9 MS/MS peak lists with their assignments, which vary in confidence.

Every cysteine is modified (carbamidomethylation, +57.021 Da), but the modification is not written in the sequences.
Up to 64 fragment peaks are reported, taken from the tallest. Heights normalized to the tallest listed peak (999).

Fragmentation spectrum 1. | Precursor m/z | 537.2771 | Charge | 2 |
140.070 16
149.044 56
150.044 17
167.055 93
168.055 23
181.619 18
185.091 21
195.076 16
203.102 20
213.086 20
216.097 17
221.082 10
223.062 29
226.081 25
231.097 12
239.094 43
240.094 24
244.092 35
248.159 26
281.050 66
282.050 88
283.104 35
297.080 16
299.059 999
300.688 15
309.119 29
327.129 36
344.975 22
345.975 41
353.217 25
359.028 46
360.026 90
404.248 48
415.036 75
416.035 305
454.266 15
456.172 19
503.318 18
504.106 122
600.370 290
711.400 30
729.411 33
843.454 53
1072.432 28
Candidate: ETNEPVK[Formyl]TK (90%)
Error: -0.4 ppm | Share of listed intensity explained: 22% | Bonds covered: 6 of 8 | Neutral mass: 1072.540 Da | Order not shown by the fragments: E1-T2, T8-K9
Assignments: 248.16 y2; 404.25 y3; 503.32 y4; 600.37 y5; 300.69 y5^2+; 729.41 y6; 843.45 y7; 231.10 b2; 711.40 y6-H2O; 213.09 b2-H2O; 327.13 b3-H2O; 456.17 b4-H2O; 203.10 a2; 353.22 int PVK[Formyl]; 454.27 int PVK[Formyl]T

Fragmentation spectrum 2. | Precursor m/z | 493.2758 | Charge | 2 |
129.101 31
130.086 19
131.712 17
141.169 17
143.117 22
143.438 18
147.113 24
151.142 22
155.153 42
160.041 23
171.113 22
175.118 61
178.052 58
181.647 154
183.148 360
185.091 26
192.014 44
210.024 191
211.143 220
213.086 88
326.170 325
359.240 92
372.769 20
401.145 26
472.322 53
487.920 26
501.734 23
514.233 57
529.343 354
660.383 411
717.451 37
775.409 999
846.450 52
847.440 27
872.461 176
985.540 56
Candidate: [Delta:H(2)C(2)]-LADMGIAIR (85%)
Error: -5.7 ppm | Share of listed intensity explained: 74% | Bonds covered: 7 of 8 | Neutral mass: 984.537 Da | Order not shown by the fragments: A7-I8
Assignments: 175.12 y1; 359.24 y3; 472.32 y4; 529.34 y5; 660.38 y6; 775.41 y7; 846.45 y8; 211.14 b2; 326.17 b3; 514.23 b5; 183.15 a2; 985.54 precursor; 143.12 int GI-CO; 171.11 int GI

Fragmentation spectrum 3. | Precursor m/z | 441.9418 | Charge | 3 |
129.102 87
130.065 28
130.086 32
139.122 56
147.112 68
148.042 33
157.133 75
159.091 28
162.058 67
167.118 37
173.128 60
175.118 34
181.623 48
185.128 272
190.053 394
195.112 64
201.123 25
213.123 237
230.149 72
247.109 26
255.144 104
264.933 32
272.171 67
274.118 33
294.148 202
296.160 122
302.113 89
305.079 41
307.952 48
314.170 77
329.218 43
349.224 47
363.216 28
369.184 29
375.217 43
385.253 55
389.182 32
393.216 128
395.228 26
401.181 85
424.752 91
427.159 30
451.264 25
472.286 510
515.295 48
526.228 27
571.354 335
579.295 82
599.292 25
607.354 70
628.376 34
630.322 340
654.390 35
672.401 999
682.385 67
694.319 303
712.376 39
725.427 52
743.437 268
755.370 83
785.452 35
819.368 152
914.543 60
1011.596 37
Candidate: ALKPPPIK[Formyl]LYR (40%)
Neutral mass: 1322.804 Da
Assignments: 175.12 y1; 451.26 y3; 607.35 y4; 914.54 y7; 1011.60 y8; 185.13 b2; 167.12 b2-H2O; 157.13 a2

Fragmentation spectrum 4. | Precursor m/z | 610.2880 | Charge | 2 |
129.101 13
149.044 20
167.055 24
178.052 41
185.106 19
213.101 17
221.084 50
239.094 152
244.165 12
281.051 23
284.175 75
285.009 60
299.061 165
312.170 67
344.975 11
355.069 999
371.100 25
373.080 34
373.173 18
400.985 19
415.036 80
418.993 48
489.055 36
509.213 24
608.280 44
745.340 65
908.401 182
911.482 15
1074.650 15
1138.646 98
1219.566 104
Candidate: [Delta:H(2)C(2)]-VWYHVCSSR (80%)
Neutral mass: 1218.561 Da
Assignments: 509.21 y4; 608.28 y5; 745.34 y6; 373.17 y6^2+; 908.40 y7; 312.17 b2; 284.18 a2; 1219.57 precursor

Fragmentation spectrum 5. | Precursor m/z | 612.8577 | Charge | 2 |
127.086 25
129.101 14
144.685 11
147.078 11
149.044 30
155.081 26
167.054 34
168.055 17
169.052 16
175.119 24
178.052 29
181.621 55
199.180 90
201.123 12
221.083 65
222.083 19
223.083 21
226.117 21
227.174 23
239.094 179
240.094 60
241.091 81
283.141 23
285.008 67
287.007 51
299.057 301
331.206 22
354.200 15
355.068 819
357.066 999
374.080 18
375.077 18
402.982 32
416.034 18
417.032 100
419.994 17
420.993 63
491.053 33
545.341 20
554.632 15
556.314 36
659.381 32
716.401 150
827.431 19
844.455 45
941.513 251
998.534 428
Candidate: ILGPQGNTIK[Formyl]R (90%)
Error: +1.8 ppm | Share of listed intensity explained: 26% | Bonds covered: 9 of 10 | Neutral mass: 1223.701 Da | Order not shown by the fragments: T8-I9
Assignments: 175.12 y1; 331.21 y2; 545.34 y4; 659.38 y5; 716.40 y6; 844.46 y7; 941.51 y8; 998.53 y9; 556.31 y10^2+; 227.17 b2; 827.43 y7-NH3; 199.18 a2; 283.14 int GPQ

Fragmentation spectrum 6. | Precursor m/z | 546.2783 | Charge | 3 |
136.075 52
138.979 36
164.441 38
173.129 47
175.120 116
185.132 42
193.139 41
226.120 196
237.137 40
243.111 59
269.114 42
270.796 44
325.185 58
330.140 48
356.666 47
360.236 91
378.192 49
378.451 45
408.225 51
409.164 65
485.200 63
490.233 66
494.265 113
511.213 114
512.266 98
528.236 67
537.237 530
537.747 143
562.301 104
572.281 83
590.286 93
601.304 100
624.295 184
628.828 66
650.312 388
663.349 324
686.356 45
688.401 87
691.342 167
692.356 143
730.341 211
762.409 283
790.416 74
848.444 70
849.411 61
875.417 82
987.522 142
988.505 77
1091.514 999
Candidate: [Delta:H(2)C(2)]-MHNQIPQVTSDGKR (85%)
Error: -1.3 ppm | Share of listed intensity explained: 33% | Bonds covered: 8 of 13 | Neutral mass: 1635.813 Da | Order not shown by the fragments: M1-N3, P6-Q7, S10-D11, G12-K13
Assignments: 175.12 y1; 360.24 y3; 562.30 y5; 663.35 y6; 762.41 y7; 987.52 y9; 494.27 y9^2+; 409.16 b3; 269.11 b4^2+; 650.31 b5; 875.42 b7; 730.34 b6-NH3; 325.19 int PQV

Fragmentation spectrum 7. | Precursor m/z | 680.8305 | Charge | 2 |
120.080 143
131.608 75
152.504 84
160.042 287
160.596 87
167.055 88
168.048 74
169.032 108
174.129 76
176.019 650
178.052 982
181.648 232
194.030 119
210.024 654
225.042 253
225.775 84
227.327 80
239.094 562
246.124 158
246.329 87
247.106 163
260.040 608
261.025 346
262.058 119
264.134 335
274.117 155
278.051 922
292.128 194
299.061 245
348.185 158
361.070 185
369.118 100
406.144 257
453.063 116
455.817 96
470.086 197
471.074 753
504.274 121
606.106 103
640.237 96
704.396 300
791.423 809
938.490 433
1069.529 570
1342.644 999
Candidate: QYMFSSLK[Formyl]NSK (85%)
Error: -2.1 ppm | Share of listed intensity explained: 27% | Bonds covered: 6 of 10 | Neutral mass: 1359.646 Da | Order not shown by the fragments: Q1-Y2, S6-L7, N9-K11
Assignments: 348.19 y3; 504.27 y4; 704.40 y6; 791.42 y7; 938.49 y8; 1069.53 y9; 292.13 b2; 274.12 b2-H2O; 406.14 b3-NH3; 640.24 b5-NH3; 264.13 a2; 120.08 immonium F

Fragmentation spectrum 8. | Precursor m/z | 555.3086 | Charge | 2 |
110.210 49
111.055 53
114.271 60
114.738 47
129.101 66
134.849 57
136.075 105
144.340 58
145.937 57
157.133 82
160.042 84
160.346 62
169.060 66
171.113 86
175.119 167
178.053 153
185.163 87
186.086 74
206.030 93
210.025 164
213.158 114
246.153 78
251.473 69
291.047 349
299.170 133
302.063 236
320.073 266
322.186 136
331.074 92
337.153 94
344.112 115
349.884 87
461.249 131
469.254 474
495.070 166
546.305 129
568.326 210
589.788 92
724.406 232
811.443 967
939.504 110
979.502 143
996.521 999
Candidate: IGQSK[Formyl]VFFR (90%)
Error: -0.3 ppm | Share of listed intensity explained: 56% | Bonds covered: 8 of 8 | Neutral mass: 1108.603 Da | Order not shown by the fragments: none
Assignments: 175.12 y1; 322.19 y2; 469.25 y3; 568.33 y4; 724.41 y5; 811.44 y6; 939.50 y7; 996.52 y8; 171.11 b2; 299.17 b3; 461.25 y7-H2O^2+; 979.50 y8-NH3; 546.31 precursor-H2O^2+; 186.09 int GQ

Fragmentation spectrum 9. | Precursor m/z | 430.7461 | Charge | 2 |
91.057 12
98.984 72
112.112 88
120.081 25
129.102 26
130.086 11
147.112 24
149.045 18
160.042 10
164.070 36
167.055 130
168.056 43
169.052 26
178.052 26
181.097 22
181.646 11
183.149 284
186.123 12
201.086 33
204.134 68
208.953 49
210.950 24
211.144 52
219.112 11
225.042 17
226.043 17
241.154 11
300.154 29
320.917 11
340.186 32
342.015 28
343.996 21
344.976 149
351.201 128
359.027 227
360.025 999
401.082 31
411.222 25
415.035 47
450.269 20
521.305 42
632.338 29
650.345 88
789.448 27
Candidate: [Delta:H(2)C(2)]-ALEAVFGK (75%)
Neutral mass: 859.478 Da
Assignments: 147.11 y1; 204.13 y2; 351.20 y3; 450.27 y4; 521.31 y5; 650.35 y6; 211.14 b2; 340.19 b3; 411.22 b4; 129.10 y1-H2O; 130.09 y1-NH3; 186.12 y2-H2O; 632.34 y6-H2O; 183.15 a2; 300.15 int EAV; 120.08 immonium F

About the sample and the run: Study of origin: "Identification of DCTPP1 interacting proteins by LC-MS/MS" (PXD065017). Material from Homo sapiens was analysed. Proteins were subjected to digestion with trypsin. Data acquired on Orbitrap Eclipse. Processing: isotope clusters collapsed and converted to charge 1; other peaks left as measured.